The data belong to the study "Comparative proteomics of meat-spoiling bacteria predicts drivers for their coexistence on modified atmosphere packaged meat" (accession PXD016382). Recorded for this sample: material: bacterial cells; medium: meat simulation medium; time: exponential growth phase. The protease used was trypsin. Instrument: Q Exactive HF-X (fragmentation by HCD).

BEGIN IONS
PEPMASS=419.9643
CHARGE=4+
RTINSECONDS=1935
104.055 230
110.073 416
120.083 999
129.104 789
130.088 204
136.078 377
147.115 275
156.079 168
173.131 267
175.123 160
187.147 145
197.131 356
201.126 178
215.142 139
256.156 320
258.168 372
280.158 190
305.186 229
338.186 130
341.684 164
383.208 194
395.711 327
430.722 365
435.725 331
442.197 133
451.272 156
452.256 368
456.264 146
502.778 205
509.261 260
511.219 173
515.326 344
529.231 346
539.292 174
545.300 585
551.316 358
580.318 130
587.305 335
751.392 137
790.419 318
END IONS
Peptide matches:
1) ESKDSLFSTHPATEK (good)
Molecular formula: C72H113N19O27
Calculated monoisotopic mass: 1675.8053 Da
Bond coverage: 5 of 14
Source protein: Protease HtpX homolog (htpX, A0A2R7ZVQ0)
Location: 275-289
Organism: Carnobacterium divergens
Order taken from the database: E1-L6, S8-T9, P11-E14
What each peak is:
m/z 110.073: imm H
m/z 120.083: imm F
m/z 129.104: y1-H2O
m/z 130.088: y1-NH3
m/z 147.115: y1
m/z 341.684: y6++
m/z 435.725: y8++
m/z 442.197: b4-H2O
m/z 509.261: y9++
m/z 529.231: b5-H2O
m/z 545.300: y5